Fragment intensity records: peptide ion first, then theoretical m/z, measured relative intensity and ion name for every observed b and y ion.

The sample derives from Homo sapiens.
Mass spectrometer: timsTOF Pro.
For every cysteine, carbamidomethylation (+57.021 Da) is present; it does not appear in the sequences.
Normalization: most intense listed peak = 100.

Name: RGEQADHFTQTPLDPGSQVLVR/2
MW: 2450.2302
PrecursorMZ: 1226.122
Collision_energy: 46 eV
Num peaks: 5
657.295 61 b6
794.354 38 b7
855.505 100 y8
1170.529 54 b10
1596.740 14 b14

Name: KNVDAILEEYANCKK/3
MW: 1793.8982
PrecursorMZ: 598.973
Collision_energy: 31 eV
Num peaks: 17
392.195 84 y6^2
435.238 48 y3
457.241 54 b4
506.769 79 b9^2
528.278 49 b5
549.281 69 y4
577.779 100 y9^2
620.318 58 y5
641.362 55 b6
754.446 45 b7
776.887 62 y13^2
783.382 48 y6
883.488 48 b8
912.424 53 y7
1012.531 56 b9
1041.467 31 y8
1267.635 47 y10

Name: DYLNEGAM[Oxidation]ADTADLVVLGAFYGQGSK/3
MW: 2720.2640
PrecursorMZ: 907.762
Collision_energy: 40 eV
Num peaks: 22
279.098 69 b2
291.166 61 y3
392.182 28 b3
419.225 48 y4
476.246 19 y5
506.225 38 b4
635.267 71 b5
639.310 8 y6
763.326 50 b7
786.378 33 y7
857.415 19 y8
906.462 100 y18^2
910.361 31 b8
914.437 52 y9
981.398 49 b9
1015.499 34 y20^2
1027.521 40 y10
1126.589 39 y11
1222.094 65 y24^2
1225.658 47 y12
1383.537 20 b13
1496.621 36 b14

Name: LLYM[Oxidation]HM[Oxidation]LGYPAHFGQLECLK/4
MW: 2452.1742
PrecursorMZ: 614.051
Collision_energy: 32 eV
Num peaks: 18
420.228 51 y3
496.241 100 b8^2
537.274 84 b4
549.270 48 y4
566.284 78 y9^2
601.803 83 y10^2
626.299 48 b10^2
650.329 54 y11^2
662.354 41 y5
674.333 24 b5
760.372 67 y13^2
790.413 16 y6
816.914 67 y14^2
847.434 40 y7
994.503 17 y8
1131.562 9 y9
1202.599 48 y10
1519.736 34 y13

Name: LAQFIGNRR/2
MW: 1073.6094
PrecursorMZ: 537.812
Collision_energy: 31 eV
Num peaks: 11
313.187 100 b3
331.220 35 y2
460.255 46 b4
502.284 28 y4
573.340 21 b5
615.369 17 y5
630.361 19 b6
762.437 24 y6
890.495 17 y7
900.505 16 b8
961.533 12 y8

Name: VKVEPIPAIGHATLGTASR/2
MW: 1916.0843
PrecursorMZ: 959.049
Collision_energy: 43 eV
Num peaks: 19
228.171 65 b2
262.151 41 y2
327.239 67 b3
434.236 71 y4
456.282 96 b4
491.257 65 y5
553.334 100 b5
666.419 91 b6
705.389 66 y7
776.426 57 y8
834.508 62 b8
913.485 35 y9
947.592 51 b9
970.506 66 y10
1083.591 47 y11
1154.628 30 y12
1251.680 57 y13
1426.842 27 b14
1461.817 28 y15

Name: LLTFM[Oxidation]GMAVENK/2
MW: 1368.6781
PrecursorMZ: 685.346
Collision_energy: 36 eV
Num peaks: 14
227.175 63 b2
261.156 70 y2
328.223 52 b3
390.198 53 y3
475.292 81 b4
489.267 100 y4
560.304 80 y5
622.327 81 b5
679.348 47 b6
748.366 96 y7
895.401 54 y8
1042.470 56 y9
1109.537 32 b10
1143.517 33 y10

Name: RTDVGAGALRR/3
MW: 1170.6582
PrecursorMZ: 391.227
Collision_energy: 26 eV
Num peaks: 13
286.685 61 y5^2
373.183 100 b3
457.762 65 y9^2
472.251 37 b4
499.281 57 b10^2
508.286 21 y10^2
529.273 74 b5
572.363 48 y5
600.310 22 b6
657.331 66 b7
700.421 31 y7
799.490 51 y8
841.453 47 b9

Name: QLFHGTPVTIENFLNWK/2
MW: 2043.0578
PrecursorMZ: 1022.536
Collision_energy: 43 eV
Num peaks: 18
333.192 32 y2
389.218 57 b3
447.235 100 y3
526.277 27 b4
560.319 49 y4
583.299 22 b5
684.346 92 b6
707.388 85 y5
821.430 44 y6
880.468 20 b8
950.473 11 y7
981.515 9 b9
1063.557 92 y8
1360.726 20 y11
1484.753 19 b13
1518.795 10 y13
1597.837 9 b14
1655.854 13 y14

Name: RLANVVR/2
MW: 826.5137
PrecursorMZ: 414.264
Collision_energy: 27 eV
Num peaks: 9
270.192 28 b2
341.230 31 b3
373.256 13 y3
455.272 100 b4
487.299 28 y4
554.341 85 b5
558.336 69 y5
653.409 60 b6
671.420 33 y6

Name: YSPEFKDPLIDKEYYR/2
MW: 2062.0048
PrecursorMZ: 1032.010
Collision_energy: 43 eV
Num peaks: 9
477.198 61 b4
624.266 71 b5
630.288 50 y4
758.383 25 y5
867.388 100 b7
873.410 10 y6
1196.631 45 y9
1305.636 13 b11
1433.731 44 b12

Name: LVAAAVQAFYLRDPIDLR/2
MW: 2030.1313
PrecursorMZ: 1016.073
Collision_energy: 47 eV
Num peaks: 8
288.203 70 y2
426.271 47 b5
525.340 10 b6
613.367 100 y5
724.435 11 b8
871.504 11 b9
1378.748 14 y11
1418.779 23 b13

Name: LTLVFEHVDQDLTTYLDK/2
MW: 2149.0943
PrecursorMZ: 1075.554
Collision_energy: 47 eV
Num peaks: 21
262.140 100 y2
328.223 87 b3
375.224 42 y3
427.292 55 b4
538.287 38 y4
574.360 66 b5
639.335 35 y5
703.403 56 b6
740.383 72 y6
840.461 60 b7
853.467 23 y7
939.530 34 b8
968.494 87 y8
1054.557 63 b9
1096.552 44 y9
1211.579 42 y10
1297.642 34 b11
1310.647 25 y11
1410.726 33 b12
1576.749 13 y13
1612.822 26 b14

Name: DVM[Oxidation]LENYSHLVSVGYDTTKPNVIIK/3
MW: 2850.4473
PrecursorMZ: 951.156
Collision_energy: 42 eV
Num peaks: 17
260.197 54 y2
362.138 74 b3
553.235 73 b9^2
586.392 66 y5
604.265 16 b5
674.877 57 y12^2
683.445 35 y6
817.462 68 y15^2
881.371 61 b7
1013.635 72 y9
1020.965 58 b18^2
1067.581 65 y19^2
1085.012 100 b19^2
1124.602 86 y20^2
1128.662 53 y10
1291.726 16 y11
1296.636 15 b23^2